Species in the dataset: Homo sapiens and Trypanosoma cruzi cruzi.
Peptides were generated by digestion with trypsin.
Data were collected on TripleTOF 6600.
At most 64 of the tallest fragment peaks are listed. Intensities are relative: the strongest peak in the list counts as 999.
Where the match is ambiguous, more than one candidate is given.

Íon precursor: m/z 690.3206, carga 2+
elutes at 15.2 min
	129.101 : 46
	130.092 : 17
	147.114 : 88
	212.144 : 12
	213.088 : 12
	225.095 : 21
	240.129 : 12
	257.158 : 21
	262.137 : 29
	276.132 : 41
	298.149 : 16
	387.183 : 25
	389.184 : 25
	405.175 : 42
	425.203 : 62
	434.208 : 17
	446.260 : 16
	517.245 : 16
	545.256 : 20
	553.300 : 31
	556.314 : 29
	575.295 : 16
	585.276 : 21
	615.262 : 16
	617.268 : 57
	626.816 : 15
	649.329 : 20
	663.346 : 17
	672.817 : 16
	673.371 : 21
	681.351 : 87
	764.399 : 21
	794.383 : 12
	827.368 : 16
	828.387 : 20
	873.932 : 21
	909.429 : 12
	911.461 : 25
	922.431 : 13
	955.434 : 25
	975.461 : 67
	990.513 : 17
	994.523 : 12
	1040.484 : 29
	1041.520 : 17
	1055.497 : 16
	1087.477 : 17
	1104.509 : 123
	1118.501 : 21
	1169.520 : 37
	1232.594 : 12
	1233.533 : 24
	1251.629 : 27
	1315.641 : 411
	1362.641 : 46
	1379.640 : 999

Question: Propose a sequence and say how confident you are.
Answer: M[+15.9949]KEFM[+15.9949]QKYDK
Conf.: firm, 99%

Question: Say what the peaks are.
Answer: y(1)-H2O at 129.101 | y(1) at 147.114 | y(2) at 262.137 | b(3) at 405.175 | y(3) at 425.203 | y(4) at 553.300 | b(9)²⁺ at 617.268 | y(5)-H2O at 663.346 | y(5) at 681.351 | y(6)-CH4SO at 764.399 | y(6) at 828.387 | y(7)-CH4SO at 911.461 | b(7) at 955.434 | y(7) at 975.461 | y(8)-NH3 at 1087.477 | y(8) at 1104.509 | b(8) at 1118.501 | y(9) at 1232.594 | b(9) at 1233.533 | parent at 1379.640

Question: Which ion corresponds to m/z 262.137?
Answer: The ion observed at m/z 262.137 is y(2). It represents the last 2 residues (DK), charge 1+.

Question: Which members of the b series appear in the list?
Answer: b3, b7, b8 and b9.